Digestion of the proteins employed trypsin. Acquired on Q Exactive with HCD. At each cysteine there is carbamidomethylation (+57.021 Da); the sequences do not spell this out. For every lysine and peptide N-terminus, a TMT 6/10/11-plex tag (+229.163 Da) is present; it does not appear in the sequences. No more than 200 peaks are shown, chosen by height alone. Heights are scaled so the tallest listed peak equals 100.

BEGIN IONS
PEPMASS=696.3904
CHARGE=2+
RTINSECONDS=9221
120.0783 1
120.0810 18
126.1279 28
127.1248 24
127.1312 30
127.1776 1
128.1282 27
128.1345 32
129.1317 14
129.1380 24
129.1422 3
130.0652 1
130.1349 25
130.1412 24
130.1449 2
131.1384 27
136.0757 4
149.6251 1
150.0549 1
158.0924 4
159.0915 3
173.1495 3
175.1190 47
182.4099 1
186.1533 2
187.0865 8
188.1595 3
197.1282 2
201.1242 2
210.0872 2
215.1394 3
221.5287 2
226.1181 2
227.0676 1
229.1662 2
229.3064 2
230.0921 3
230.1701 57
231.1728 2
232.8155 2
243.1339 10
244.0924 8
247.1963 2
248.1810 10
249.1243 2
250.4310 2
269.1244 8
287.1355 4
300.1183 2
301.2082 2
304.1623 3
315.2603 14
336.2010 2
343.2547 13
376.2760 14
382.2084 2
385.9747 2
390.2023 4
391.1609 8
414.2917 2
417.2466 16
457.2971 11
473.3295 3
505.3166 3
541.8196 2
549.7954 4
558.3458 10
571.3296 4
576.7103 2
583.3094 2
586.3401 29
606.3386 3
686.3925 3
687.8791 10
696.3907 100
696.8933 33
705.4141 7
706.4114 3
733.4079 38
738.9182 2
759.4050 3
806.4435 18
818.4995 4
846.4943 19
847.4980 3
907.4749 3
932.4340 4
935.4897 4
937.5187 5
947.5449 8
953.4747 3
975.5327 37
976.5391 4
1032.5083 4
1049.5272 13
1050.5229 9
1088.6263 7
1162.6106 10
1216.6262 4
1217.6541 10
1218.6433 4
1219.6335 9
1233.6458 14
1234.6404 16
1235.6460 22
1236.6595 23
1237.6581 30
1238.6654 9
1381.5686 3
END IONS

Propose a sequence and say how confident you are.
LNEFLELER (confidence 0.99)

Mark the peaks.
imm F = 120.0810, reporter ion = 126.1279, reporter ion = 127.1248, reporter ion = 127.1312, reporter ion = 128.1282, reporter ion = 128.1345, reporter ion = 129.1317, reporter ion = 129.1380, reporter ion = 129.1422, reporter ion = 130.1349, reporter ion = 130.1412, reporter ion = 130.1449, reporter ion = 131.1384, y(1)-NH3 = 158.0924, y(1) = 175.1190, internal LE-CO = 215.1394, whole tag = 230.1701, whole tag M+1 = 231.1728, internal LE = 243.1339, internal NE = 244.0924, y(2)-NH3 = 287.1355, y(2) = 304.1623, a(1) = 315.2603, b(1) = 343.2547, internal EFL = 390.2023, internal NEF = 391.1609, y(3) = 417.2466, b(2) = 457.2971, a(3) = 558.3458, b(3) = 586.3401, precursor-NH3^2+ = 687.8791, precursor^2+ = 696.3907, precursor^2+ M+1 = 696.8933, a(4) = 705.4141, a(4) M+1 = 706.4114, b(4) = 733.4079, y(6) = 806.4435, a(5) = 818.4995, b(5) = 846.4943, b(5) M+1 = 847.4980, y(7) = 935.4897, a(6) = 947.5449, b(6) = 975.5327, b(6) M+1 = 976.5391, y(8)-NH3 = 1032.5083, y(8) = 1049.5272, y(8) M+1 = 1050.5229, b(7) = 1088.6263, b(8) = 1217.6541

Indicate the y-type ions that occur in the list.
y1, y2, y3, y6, y7 and y8.

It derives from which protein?
Cytospin-B (SPECC1, Q5M775), residues 519 to 527.

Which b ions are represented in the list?
b1, b2, b3, b4, b5, b6, b7 and b8.

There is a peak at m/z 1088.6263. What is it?
For m/z 1088.6263, the assignment is b(7): the first 7 residues (LNEFLEL), charge 1+.